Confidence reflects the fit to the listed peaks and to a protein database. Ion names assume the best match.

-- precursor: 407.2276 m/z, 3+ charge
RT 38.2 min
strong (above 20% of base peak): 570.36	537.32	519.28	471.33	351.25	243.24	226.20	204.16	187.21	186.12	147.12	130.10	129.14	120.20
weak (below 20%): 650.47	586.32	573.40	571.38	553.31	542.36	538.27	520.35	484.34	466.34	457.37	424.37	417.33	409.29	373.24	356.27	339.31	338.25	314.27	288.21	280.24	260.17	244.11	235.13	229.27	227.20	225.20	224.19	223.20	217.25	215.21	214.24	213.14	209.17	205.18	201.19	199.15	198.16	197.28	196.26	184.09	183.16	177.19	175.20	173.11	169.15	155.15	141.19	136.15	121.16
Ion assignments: 120.20 is imm F | 129.14 is y1-H2O | 147.12 is y1 | 186.12 is y2-H2O | 204.16 is y2 | 215.21 is a2 | 226.20 is b2-NH3 | 243.24 is b2 | 338.25 is b3-H2O | 351.25 is y3 | 356.27 is b3 | 471.33 is b4 | 537.32 is y5 or b10 2+ | 570.36 is b5 | 571.38 is b5 isotope | 650.47 is y6
Peptide matches: {"NKIDVIEGFGK": "almost certain, 99%"}
Mods: none | Error: +0.1 ppm | Intensity explained: 53% | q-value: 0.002

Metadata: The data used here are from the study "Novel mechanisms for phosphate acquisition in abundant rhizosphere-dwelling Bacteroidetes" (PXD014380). Derived from Flavobacterium sp. 316. Recorded for this sample: strain: DSM2064 (UW101); treatment: phosphate replete; dose: 1.4 mM KH2PO4; medium: Minimal A medium with glucose. Proteins were cut into peptides with trypsin. MS/MS acquired on Orbitrap Fusion ETD. Fragments were measured at unit resolution, so match them within 0.5 m/z.